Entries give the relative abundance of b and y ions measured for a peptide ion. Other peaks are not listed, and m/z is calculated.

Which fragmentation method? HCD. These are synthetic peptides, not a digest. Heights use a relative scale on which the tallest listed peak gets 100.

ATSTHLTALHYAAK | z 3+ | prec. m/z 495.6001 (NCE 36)
[145.097, 65] [y3 2+] [147.113, 50] [y1] [173.092, 35] [b2] [218.150, 59] [y2] [289.187, 70] [y3] [295.158, 41] [y5 2+]
[351.700, 7] [y6 2+] [452.250, 100] [y4] [494.285, 7] [y9 2+] [498.231, 16] [b5] [517.275, 19] [b10 2+] [562.814, 27] [y10 2+]
[589.309, 56] [y5] [598.807, 7] [b11 2+] [611.315, 32] [b6] [613.338, 6] [y11 2+] [634.325, 5] [b12 2+] [656.854, 9] [y12 2+]
[702.393, 21] [y6] [707.378, 14] [y13 2+] [712.362, 20] [b7] [773.430, 18] [y7] [783.400, 23] [b8] [874.478, 62] [y8]
[896.484, 18] [b9] [987.562, 35] [y9] [1124.621, 8] [y10]

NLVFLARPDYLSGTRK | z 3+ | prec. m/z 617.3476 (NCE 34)
[147.113, 24] [y1] [228.134, 30] [b2] [327.203, 12] [b3] [518.775, 4] [y9 2+] [548.315, 7] [y5] [587.355, 3] [b5]
[632.344, 20] [y11 2+] [661.399, 3] [y6] [688.886, 28] [y12 2+] [762.420, 100] [y13 2+] [774.414, 11] [b14 2+] [811.954, 63] [y14 2+]
[824.462, 12] [y7] [1036.542, 12] [y9]

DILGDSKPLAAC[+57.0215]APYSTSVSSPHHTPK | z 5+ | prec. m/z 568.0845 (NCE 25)
[147.113, 8] [y1] [229.118, 63] [b2] [244.166, 16] [y2] [342.202, 14] [b3] [345.213, 6] [y3] [399.224, 4] [b4]
[402.212, 2] [y7 2+] [445.728, 6] [y8 2+] [495.262, 10] [y9 2+] [505.779, 4] [b10 2+] [508.920, 77] [y14 3+] [514.251, 3] [b5]
[532.599, 8] [y15 3+] [538.778, 18] [y10 2+] [541.298, 6] [b11 2+] [585.942, 5] [y16 3+] [589.302, 21] [y11 2+] [601.283, 6] [b6]
[621.313, 6] [b12 2+] [632.818, 47] [y12 2+] [656.832, 5] [b13 2+] [703.346, 6] [y20 3+] [705.358, 4] [b14 2+] [714.349, 20] [y13 2+]
[716.384, 6] [y6] [729.378, 4] [b7] [762.876, 100] [y14 2+] [798.394, 13] [y15 2+] [803.416, 4] [y7] [813.397, 6] [y23 3+]
[832.404, 10] [y24 3+] [878.410, 5] [y16 2+] [890.448, 8] [y8] [1081.589, 3] [b11] [1264.628, 3] [y12]

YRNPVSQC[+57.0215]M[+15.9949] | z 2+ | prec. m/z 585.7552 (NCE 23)
[166.053, 32] [y1] [320.172, 12] [b2] [326.084, 70] [y2] [423.217, 2] [b7 2+] [434.215, 18] [b3] [454.142, 14] [y3]
[503.232, 7] [b8 2+] [531.267, 3] [b4] [541.174, 57] [y4] [630.336, 100] [b5] [640.243, 2] [y5] [717.368, 25] [b6]
[737.296, 16] [y6] [845.426, 56] [b7] [851.339, 11] [y7] [1005.457, 30] [b8] [1007.440, 1] [y8]

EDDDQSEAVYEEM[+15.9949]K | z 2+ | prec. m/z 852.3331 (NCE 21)
[147.113, 5] [y1] [245.077, 2] [b2] [294.148, 8] [y2] [360.104, 3] [b3] [423.191, 16] [y3] [475.131, 6] [b4]
[552.233, 35] [y4] [603.189, 15] [b5] [615.271, 3] [y10 2+] [672.785, 2] [y11 2+] [690.221, 8] [b6] [715.297, 100] [y5]
[730.298, 3] [y12 2+] [787.812, 1] [y13 2+] [814.365, 30] [y6] [819.264, 12] [b7] [885.402, 42] [y7] [890.301, 13] [b8]
[989.369, 31] [b9] [1014.445, 20] [y8] [1101.477, 35] [y9] [1152.433, 8] [b10] [1229.535, 6] [y10] [1281.475, 5] [b11]
[1344.562, 3] [y11] [1410.518, 1] [b12] [1459.589, 2] [y12] [1557.553, 1] [b13]

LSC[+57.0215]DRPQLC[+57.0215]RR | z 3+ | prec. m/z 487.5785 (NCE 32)
[175.119, 83] [y1] [201.123, 14] [b2] [302.671, 4] [y4 2+] [415.227, 19] [y6 2+] [493.277, 45] [y7 2+] [550.791, 12] [y8 2+]
[630.806, 39] [y9 2+] [632.282, 4] [b5] [643.808, 9] [b10 2+] [674.322, 100] [y10 2+]

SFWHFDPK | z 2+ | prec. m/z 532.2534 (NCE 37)
[147.113, 27] [y1] [235.108, 3] [b2] [244.166, 100] [y2] [359.193, 2] [y3] [421.187, 2] [b3] [506.261, 3] [y4]
[558.246, 10] [b4] [643.320, 4] [y5] [705.314, 3] [b5] [820.341, 12] [b6] [829.399, 3] [y6]

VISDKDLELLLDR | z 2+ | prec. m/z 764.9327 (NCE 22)
[175.119, 18] [y1] [213.160, 18] [b2] [290.146, 6] [y2] [300.192, 4] [b3] [403.230, 11] [y3] [415.219, 10] [b4]
[516.314, 10] [y4] [543.314, 8] [b5] [557.827, 12] [y9 2+] [615.340, 10] [y10 2+] [629.398, 14] [y5] [658.341, 11] [b6]
[658.856, 100] [y11 2+] [715.398, 18] [y12 2+] [758.441, 10] [y6] [771.425, 4] [b7] [871.525, 12] [y7] [900.467, 7] [b8]
[986.552, 22] [y8] [1013.551, 4] [b9] [1114.647, 7] [y9] [1126.635, 5] [b10] [1229.674, 4] [y10] [1239.719, 2] [b11]
[1316.706, 22] [y11] [1354.746, 9] [b12]

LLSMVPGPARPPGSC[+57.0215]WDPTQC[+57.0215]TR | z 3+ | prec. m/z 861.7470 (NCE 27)
[227.175, 2] [b2] [314.207, 3] [b3] [445.248, 3] [b4] [544.316, 6] [b5] [698.391, 1] [b7] [762.356, 9] [y6]
[781.330, 1] [y13 2+] [877.383, 1] [y7] [943.425, 2] [y16 2+] [971.936, 4] [y17 2+] [1020.462, 100] [y18 2+] [1069.997, 4] [y19 2+]
[1135.517, 1] [y20 2+] [1179.033, 5] [y21 2+] [1561.652, 1] [y13]

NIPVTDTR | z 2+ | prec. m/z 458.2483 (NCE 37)
[175.119, 17] [y1] [228.134, 5] [b2] [276.167, 75] [y2] [344.685, 9] [y6 2+] [391.194, 4] [y3] [492.241, 48] [y4]
[591.310, 31] [y5] [688.362, 100] [y6]

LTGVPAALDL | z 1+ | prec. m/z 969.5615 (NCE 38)
[132.102, 9] [y1] [215.139, 100] [b2] [247.129, 100] [y2] [272.160, 61] [b3] [360.213, 16] [y3] [371.229, 16] [b4]
[431.250, 10] [y4] [539.319, 5] [b6] [599.340, 83] [y6] [610.356, 9] [b7] [856.477, 4] [y9]

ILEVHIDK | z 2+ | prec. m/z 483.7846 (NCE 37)
[147.113, 63] [y1] [227.175, 61] [b2] [262.140, 41] [y2] [356.218, 19] [b3] [375.224, 59] [y3] [512.283, 100] [y4]
[592.345, 40] [b5] [611.351, 56] [y5] [740.394, 100] [y6] [820.456, 5] [b7] [853.478, 71] [y7]